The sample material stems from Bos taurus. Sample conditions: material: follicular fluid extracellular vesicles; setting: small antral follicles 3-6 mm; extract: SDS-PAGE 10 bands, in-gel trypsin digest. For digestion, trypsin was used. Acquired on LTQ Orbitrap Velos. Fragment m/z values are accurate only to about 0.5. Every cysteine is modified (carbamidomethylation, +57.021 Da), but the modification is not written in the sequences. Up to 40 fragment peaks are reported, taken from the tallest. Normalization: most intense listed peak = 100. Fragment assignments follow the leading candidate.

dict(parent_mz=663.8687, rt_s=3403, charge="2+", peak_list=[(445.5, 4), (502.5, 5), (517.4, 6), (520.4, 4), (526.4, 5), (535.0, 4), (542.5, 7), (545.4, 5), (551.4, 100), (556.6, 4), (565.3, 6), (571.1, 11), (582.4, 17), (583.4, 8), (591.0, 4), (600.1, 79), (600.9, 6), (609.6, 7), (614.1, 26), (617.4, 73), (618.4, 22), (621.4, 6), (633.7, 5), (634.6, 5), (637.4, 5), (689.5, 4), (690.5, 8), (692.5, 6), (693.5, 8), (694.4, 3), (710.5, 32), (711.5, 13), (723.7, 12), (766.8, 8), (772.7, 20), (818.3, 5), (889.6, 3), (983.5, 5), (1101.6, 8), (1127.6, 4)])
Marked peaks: y5+ at 710.5; b5+ at 617.4; y5-H2O+ at 692.5; y5-NH3+ at 693.5; b5+ M+1 at 618.4; y5-NH3+ M+1 at 694.4; y5+ M+1 at 711.5
Peptide: VVFRDPYRFK
ID confidence: 99%
Lower-ranked matches: n/a
Mods: none
Chemical formula: C64H95N17O14
Calculated monoisotopic mass: 1325.7244 Da
Precursor mass error: -1.2 ppm
Matched intensity: 28%
Backbone bonds with an ion: 1 of 9
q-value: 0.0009
Neutral mass: 1325.723 Da
Residues the ladder does not order: V1-D5, P6-K10